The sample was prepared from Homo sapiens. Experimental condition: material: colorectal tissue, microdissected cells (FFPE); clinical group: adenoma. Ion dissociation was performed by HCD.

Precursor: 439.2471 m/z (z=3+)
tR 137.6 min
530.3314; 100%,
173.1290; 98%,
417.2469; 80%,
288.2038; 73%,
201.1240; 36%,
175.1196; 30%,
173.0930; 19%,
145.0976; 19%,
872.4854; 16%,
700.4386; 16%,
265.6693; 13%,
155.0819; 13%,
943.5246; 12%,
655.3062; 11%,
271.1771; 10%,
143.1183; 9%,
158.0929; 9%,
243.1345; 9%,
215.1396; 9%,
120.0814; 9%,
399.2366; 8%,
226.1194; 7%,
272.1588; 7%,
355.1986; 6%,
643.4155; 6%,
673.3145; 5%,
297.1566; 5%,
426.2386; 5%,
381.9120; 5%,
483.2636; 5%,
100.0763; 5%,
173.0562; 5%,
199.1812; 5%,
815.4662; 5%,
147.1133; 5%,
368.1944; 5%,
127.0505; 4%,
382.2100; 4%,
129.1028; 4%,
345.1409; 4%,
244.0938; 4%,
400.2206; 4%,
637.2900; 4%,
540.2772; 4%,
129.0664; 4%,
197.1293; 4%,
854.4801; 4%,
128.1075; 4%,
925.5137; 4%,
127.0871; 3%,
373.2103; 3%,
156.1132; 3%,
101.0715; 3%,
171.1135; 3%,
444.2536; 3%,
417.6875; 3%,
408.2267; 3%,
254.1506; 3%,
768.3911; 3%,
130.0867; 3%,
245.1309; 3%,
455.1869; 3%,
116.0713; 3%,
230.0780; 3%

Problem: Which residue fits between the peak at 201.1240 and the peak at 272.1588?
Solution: Here the gap is 71.0348, a match for alanine (A) with its residue mass of 71.0371.

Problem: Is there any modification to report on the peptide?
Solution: The answer is no.

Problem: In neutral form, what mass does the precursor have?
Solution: Evaluating 3 × (m/z − 1.00728) gives 1314.719 Da.

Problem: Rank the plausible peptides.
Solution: SLATAGDGLIELR
Posterior probability: 99%

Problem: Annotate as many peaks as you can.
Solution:
530.3314  y4
173.1290  a2
417.2469  y3
288.2038  y2
201.1240  b2
175.1196  y1
173.0930  int AT
145.0976  int AT-28
872.4854  y8
700.4386  y6
265.6693  y4^2
155.0819  int AT-18
943.5246  y9
655.3062  b8-18
271.1771  y2-17
143.1183  int GL-28
158.0929  y1-17
243.1345  int IE
215.1396  int IE-28
399.2366  y3-18
272.1588  b3
355.1986  b4-18
643.4155  y5
673.3145  b8
426.2386  b5-18
173.0562  int GD
815.4662  y7
345.1409  int TAGD
244.0938  int AGD
400.2206  y3-17
129.0664  int AG
854.4801  y8-18
925.5137  y9-18
373.2103  b4
101.0715  int AG-28
171.1135  int GL
254.1506  b3-18
768.3911  b9-18
230.0780  int GDG

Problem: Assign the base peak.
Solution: m/z 530.3314 is identified as y4, representing the last 4 residues (IELR), charge 1+.

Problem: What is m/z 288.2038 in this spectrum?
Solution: The m/z 288.2038 peak is y2, meaning the last 2 residues (LR), charge 1+.

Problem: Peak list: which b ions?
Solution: b2, b3, b4 and b8.